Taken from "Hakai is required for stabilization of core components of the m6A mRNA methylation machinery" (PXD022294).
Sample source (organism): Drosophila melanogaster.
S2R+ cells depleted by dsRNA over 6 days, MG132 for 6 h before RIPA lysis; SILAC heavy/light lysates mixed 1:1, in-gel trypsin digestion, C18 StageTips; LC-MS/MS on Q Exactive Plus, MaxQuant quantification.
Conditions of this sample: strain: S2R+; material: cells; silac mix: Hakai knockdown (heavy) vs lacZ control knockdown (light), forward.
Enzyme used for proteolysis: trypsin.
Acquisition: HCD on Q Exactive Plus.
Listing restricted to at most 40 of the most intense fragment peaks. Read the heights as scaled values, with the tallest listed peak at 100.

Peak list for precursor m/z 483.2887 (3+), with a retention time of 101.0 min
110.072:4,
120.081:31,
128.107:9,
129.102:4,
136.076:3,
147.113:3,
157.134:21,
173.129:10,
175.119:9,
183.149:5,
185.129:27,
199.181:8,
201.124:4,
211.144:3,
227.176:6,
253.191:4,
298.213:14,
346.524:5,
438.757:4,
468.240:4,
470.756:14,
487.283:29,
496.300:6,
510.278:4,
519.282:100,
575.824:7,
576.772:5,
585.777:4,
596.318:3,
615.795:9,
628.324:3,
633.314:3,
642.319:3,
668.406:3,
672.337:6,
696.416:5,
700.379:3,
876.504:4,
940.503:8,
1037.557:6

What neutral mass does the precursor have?
Result 1446.844 Da; calc: (m/z − 1.00728) × 3.

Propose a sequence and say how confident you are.
  LAILPPM[Oxidation]SLALHR (prob. 99%)

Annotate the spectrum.
Imm-H (110.072); a2 (157.134); SL-28 internal (173.129); y1 (175.119); LP-28 internal (183.149); b2 (185.129); IL-28 internal (199.181); SL internal (201.124); LP internal (211.144); IL internal (227.176); b3 (298.213); y8-64(2+) (438.757); y8(2+) (470.756); y9-64(2+) (487.283); y4 (496.300); y9-18(2+) (510.278); y9(2+) (519.282); y10(2+) (575.824); y6 (696.416); y8-64 (876.504); y8 (940.503); y9 (1037.557)

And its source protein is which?
RE67794p (Dmel\CG7246, Q9W397), residues 503 to 515.

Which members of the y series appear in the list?
y1, y4, y6, y8, y9 and y10.

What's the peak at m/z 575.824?
The identity of the m/z 575.824 peak is y10(2+): the last 10 residues (LPPMSLALHR), charge 2+.

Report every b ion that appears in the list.
b2 and b3.